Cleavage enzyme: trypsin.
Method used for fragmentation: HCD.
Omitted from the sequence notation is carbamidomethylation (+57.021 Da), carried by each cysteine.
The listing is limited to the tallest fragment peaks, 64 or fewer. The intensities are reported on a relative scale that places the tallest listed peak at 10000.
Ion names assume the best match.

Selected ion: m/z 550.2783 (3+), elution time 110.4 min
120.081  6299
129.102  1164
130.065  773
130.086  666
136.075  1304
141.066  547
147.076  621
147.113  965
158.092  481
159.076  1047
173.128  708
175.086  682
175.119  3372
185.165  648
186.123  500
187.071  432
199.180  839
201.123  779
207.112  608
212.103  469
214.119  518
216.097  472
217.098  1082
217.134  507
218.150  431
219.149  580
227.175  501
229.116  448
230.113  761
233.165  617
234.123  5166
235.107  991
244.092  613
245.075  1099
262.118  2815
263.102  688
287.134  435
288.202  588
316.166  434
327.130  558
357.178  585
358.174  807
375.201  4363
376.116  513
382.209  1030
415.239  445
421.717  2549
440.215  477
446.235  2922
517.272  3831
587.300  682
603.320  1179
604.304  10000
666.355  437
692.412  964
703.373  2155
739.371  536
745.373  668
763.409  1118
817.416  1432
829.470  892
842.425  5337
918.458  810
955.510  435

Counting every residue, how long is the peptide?
15 residues in total.

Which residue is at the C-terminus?
R, that is, arginine.

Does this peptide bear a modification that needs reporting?
Yes, it has deamidation on Q14.

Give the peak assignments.
ion	m/z
y1 +R	175.119
y4 +AAQ(+0.98)	446.235
y5 +A	517.272
y6 +S	604.304
y7 +V	703.373
y8 +N	817.416
y9 +T	918.458
b2 +NF	262.118
b3 +I	375.201
y1-NH3	158.092
y2-NH3	287.134
b3-NH3	358.174
a2	234.123
internal-SA-H2O	141.066
internal-SA	159.076
internal-NV-CO	186.123
internal-IL-CO	199.180
internal-LD-CO	201.123
internal-QT-H2O	212.103
internal-NV	214.119
internal-TN	216.097
internal-IL	227.175
internal-LD	229.116
internal-QT	230.113
internal-DQ	244.092
internal-LDQ	357.178
immonium F	120.081

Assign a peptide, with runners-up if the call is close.
- NFILDQTNVSAAAQ(+0.98)R - 0.99

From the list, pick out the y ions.
y1, y4, y5, y6, y7, y8 and y9.

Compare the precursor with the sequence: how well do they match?
m/z (calc) = 550.2812; error = -5.2 ppm.